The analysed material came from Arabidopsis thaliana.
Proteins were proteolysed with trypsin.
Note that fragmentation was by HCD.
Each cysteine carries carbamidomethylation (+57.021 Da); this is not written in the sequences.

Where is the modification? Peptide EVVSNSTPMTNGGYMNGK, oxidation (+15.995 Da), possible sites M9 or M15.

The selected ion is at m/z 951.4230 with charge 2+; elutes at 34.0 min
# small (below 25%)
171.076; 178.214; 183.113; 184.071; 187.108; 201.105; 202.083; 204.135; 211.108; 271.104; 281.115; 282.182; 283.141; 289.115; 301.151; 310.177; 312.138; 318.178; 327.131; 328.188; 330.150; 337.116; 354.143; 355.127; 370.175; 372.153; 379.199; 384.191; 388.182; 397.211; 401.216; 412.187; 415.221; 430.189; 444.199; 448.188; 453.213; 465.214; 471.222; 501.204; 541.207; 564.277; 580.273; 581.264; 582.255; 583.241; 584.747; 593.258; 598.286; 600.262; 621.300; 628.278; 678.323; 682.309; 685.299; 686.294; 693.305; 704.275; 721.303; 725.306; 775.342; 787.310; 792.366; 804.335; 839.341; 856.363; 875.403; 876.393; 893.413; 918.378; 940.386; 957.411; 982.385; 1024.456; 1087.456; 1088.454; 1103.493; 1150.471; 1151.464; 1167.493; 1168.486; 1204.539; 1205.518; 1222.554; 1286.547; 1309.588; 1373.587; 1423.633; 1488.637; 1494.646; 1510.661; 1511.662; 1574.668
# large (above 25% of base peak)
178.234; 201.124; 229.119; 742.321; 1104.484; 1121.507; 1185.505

Modification at M15 explains y7 at 742.321, y8 at 856.363 and y9 at 957.411; modification at M9 does not. M15 is the modified position, so the peptide reads EVVSNSTPMTNGGYM(+15.99)NGK.

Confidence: 99%
Marked peaks: 184.071 int SN-H2O, 187.108 y2-NH3, 201.124 a2, 202.083 int SN, 204.135 y2, 211.108 b2-H2O, 229.119 b2, 271.104 int SNS-H2O, 289.115 int SNS, 301.151 y3-NH3, 310.177 b3-H2O, 312.138 int TPM-H2O, 318.178 y3, 328.188 b3, 330.150 int TPM, 388.182 int VSNS, 397.211 b4-H2O, 401.216 y4-CH4SO, 415.221 b4, 448.188 y4-NH3, 465.214 y4, 564.277 y5-CH4SO, 584.747 y11-NH3++, 593.258 y11++, 598.286 b6-H2O, 621.300 y6-CH4SO, 628.278 y5, 678.323 y7-CH4SO, 685.299 y6, 742.321 y7, 792.366 y8-CH4SO, 839.341 y8-NH3, 856.363 y8, 893.413 y9-CH4SO, 940.386 y9-NH3, 957.411 y9, 1024.456 y10-CH4SO, 1088.454 y10, 1121.507 y11-CH4SO, 1167.493 y11-H2O, 1168.486 y11-NH3, 1185.505 y11, 1222.554 y12-CH4SO, 1286.547 y12, 1309.588 y13-CH4SO, 1373.587 y13, 1423.633 y14-CH4SO, 1510.661 y15-CH4SO, 1511.662 y15-CH4SO iso1, 1574.668 y15